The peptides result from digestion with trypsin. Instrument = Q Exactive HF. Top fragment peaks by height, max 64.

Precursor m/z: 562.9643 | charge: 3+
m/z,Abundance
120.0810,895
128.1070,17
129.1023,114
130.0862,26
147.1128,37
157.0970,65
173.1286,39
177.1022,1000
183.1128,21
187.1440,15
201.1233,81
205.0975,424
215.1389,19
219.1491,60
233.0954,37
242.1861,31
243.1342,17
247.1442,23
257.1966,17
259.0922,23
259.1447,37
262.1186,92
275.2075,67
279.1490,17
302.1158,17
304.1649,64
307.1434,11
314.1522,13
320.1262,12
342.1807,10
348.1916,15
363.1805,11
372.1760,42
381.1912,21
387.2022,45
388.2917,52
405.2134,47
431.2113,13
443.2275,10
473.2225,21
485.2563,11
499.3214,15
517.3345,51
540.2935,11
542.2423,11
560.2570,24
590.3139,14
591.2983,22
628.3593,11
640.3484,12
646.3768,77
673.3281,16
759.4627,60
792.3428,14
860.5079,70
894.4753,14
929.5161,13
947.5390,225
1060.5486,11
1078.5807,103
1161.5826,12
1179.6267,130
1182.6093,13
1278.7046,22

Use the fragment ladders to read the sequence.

Since the precursor at m/z 562.9643 has charge 3+, its neutral mass is 1685.871 Da.

Stepping through the y ions from the C-terminus, beginning from water plus a proton (19.018):
y1 147.1128: +128.0950 = K
y2 275.2075: +128.0947 = K
y3 388.2917: +113.0842 = L/I
y4 517.3345: +129.0428 = E
y5 646.3768: +129.0423 = E
y6 759.4627: +113.0859 = L/I
y7 860.5079: +101.0452 = T
y8 947.5390: +87.0311 = S
y9 1078.5807: +131.0417 = M
y10 1179.6267: +101.0460 = T
y11 1278.7046: +99.0779 = V
From the last y ion to the whole peptide (MH+): 408.17 = an open gap

Reading from the N-terminal end, the b series starts at a proton (1.007):
b2 205.0975: +204.0902 = a gap that may be F + G (this step gives no order)
b3 262.1186: +57.0211 = G

Between the cleavages of b 262.1186 and y 1278.7046, by the precursor mass: 147.06 = F

That gives [204.0902 Da]GFVTMSTLEELKK; these steps do not settle the rest. L stands for leucine or isoleucine, which have the same mass.

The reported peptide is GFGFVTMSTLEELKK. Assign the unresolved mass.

- GF: calculated 204.090, observed 204.0902
Total: 1685.870 Da calculated, 1685.871 Da from the precursor.

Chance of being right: 0.99
Matched peaks:
immonium F	120.08
y1-H2O+	129.10
y1-NH3+	130.09
y1+	147.11
VT-CO internal	173.13
a2+	177.10
VT-H2O internal	183.11
TL-CO internal	187.14
VT internal	201.12
b2+	205.10
TL internal	215.14
FV-CO internal	219.15
TM internal	233.10
LK internal	242.19
LE internal	243.13
FV internal	247.14
y2-H2O+	257.20
EE internal	259.09
b3+	262.12
y2+	275.21
TMS-H2O internal	302.12
GFV internal	304.16
TMS internal	320.13
FVT internal	348.19
LEE internal	372.18
y3+	388.29
GFVT internal	405.21
STLE internal	431.21
TLEE internal	473.22
y4-H2O+	499.32
y4+	517.33
y10++	590.31
b6-H2O+	591.30
y5+	646.38
y6+	759.46
y7+	860.51
y8+	947.54
y9+	1078.58
y10+	1179.63
y11+	1278.70